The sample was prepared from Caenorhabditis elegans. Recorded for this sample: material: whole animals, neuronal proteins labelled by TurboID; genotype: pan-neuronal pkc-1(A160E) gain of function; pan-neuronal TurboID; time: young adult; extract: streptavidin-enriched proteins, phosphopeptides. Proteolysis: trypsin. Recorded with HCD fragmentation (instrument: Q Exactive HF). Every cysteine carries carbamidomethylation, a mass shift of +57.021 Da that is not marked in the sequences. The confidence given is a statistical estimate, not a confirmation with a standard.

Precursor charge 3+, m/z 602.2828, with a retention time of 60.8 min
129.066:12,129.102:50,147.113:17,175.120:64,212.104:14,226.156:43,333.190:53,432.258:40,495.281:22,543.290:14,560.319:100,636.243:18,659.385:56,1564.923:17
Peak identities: 175.120 -> y1, 212.104 -> int(PN), 226.156 -> b2, 333.190 -> y3, 432.258 -> y4, 543.290 -> y5-NH3, 560.319 -> y5, 636.243 -> b5, 659.385 -> y6
Candidates:
1. KPS[Phospho]DQPNGNQVQVGTR | 90%
Formula: C70H118N25O29P
Matched intensity: 77%